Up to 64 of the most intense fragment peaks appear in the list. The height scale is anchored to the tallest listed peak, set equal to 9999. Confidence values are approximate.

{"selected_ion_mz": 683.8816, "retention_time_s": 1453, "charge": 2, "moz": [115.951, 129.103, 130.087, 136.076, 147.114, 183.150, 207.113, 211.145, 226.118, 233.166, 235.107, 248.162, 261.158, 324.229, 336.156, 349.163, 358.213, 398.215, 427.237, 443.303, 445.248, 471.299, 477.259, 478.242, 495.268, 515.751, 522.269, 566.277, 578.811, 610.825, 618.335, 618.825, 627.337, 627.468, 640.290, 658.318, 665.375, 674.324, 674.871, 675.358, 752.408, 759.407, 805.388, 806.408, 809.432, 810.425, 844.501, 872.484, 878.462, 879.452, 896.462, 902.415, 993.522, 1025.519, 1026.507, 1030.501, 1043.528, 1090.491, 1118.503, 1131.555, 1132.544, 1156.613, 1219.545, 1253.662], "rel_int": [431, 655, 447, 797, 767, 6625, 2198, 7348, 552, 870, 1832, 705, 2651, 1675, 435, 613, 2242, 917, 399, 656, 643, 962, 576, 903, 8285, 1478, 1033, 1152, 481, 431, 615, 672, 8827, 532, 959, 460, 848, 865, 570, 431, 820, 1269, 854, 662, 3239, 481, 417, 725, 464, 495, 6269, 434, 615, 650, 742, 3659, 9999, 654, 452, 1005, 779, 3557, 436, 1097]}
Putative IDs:
1. IPIFSGSGLPHNK - 0.99
PTMs: none; Formula: C63H99N17O17; Error: +6.0 ppm; Share of listed intensity explained: 80%; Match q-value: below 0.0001; Precursor neutral mass: 1365.749 Da
Fragment assignments: 147.114 (y(1)) | 261.158 (y(2)) | 398.215 (y(3)) | 495.268 (y(4)) | 665.375 (y(6)) | 752.408 (y(7)) | 809.432 (y(8)) | 896.462 (y(9)) | 1043.528 (y(10)) | 522.269 (y(10)++) | 1156.613 (y(11)) | 578.811 (y(11)++) | 1253.662 (y(12)) | 627.337 (y(12)++) | 211.145 (b(2)) | 324.229 (b(3)) | 471.299 (b(4)) | 759.407 (b(8)) | 872.484 (b(9)) | 610.825 (b(12)++) | 129.103 (y(1)-H2O) | 130.087 (y(1)-NH3) | 477.259 (y(4)-H2O) | 478.242 (y(4)-NH3) | 1025.519 (y(10)-H2O) | 1026.507 (y(10)-NH3) | 618.335 (y(12)-H2O++) | 618.825 (y(12)-NH3++) | 183.150 (a(2)) | 443.303 (a(4)) | 844.501 (a(9)) | 674.871 (p-H2O++) | 675.358 (p-NH3++) | 207.113 (FS-CO internal) | 235.107 (FS internal) | 349.163 (PHN internal) | 358.213 (PIF internal) | 445.248 (PIFS internal)

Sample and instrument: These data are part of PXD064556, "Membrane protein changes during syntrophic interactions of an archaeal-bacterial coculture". Organisms in this study: Nitratidesulfovibrio vulgaris str. Hildenborough and Methanococcus maripaludis S2. Sample conditions: treatment: monoculture; material: whole cells; medium: CCMA medium, anaerobic, 37 °C; time: stationary phase. Protease for the digest: trypsin. Spectra were recorded on Orbitrap Exploris 480 using HCD fragmentation.